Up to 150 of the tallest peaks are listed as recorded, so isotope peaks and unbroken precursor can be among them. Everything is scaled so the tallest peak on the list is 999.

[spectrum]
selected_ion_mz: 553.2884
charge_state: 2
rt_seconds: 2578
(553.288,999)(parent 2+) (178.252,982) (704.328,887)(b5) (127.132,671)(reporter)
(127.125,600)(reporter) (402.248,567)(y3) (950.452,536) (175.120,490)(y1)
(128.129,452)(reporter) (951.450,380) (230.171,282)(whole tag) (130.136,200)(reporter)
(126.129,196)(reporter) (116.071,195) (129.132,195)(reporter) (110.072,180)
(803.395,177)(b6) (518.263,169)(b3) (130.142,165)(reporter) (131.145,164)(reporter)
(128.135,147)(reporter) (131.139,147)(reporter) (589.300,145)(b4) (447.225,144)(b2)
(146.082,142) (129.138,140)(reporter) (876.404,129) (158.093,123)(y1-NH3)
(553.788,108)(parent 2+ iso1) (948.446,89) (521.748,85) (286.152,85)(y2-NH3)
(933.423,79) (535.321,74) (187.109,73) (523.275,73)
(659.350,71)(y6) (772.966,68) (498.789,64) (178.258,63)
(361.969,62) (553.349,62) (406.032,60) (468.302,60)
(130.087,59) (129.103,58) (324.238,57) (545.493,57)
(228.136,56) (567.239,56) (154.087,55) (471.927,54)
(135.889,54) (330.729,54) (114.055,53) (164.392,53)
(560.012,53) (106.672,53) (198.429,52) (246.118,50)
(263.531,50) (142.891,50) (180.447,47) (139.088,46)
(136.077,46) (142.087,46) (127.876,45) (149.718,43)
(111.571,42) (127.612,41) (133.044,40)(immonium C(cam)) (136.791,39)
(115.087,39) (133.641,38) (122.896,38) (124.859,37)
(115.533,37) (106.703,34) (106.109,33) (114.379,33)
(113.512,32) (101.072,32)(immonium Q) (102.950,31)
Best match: [TMT6plex]-GC[Carbamidomethyl]AADVQR
Estimated confidence: 0.98
PTMs: a TMT 6/10/11-plex tag on the N-terminus and carbamidomethylation on C2 | Share of listed intensity explained: 59% | Bond coverage: 6 of 7 | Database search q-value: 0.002 | Source protein: Citryl-CoA lyase (Dhaf_3086, B8G048) | Cleavage: one end was not made by the enzyme | Residues whose order the peaks leave open: G1-C2

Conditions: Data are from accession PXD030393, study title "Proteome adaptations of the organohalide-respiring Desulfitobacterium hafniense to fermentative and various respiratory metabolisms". Species of origin: Desulfitobacterium hafniense DCB-2. Experimental condition: strain: DCB-2; material: cells; extract: OFF-Gel peptide fraction; fraction: 07. Cleavage enzyme: trypsin. The fragmentation method was HCD, and the measurements were made on Orbitrap Fusion Lumos.